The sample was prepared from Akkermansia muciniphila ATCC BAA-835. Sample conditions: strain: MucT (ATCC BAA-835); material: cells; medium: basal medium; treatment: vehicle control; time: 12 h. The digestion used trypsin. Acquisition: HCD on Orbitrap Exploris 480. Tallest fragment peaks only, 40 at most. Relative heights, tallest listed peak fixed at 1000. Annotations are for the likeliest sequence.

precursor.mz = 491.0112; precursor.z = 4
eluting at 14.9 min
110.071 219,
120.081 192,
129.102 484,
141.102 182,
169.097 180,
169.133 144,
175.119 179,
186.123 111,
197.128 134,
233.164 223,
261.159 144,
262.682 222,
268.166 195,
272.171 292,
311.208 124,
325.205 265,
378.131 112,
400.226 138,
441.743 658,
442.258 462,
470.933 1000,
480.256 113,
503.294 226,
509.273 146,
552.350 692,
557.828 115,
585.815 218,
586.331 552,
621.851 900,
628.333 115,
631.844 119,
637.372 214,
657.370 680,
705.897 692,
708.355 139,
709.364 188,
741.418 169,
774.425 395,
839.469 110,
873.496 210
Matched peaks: 175.119 is y1 +R | 628.333 is y6 | 442.258 is y8++ +VR | 585.815 is y11++ +TAD | 120.081 is imm. F
Proposed sequence: TRKEFETADVRGGLPER
ID confidence: 90%
Molecular formula: C83H137N27O28
Error: +1.6 ppm
Share of listed intensity explained: 10%
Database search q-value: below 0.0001
Likely co-fragmented peptide: VGKPVAPAAGQLVHKGSFAK [z=4] - 509.273 is y5 | 552.350 is b6 | 637.372 is y6 | 774.425 is y7 | 873.496 is y8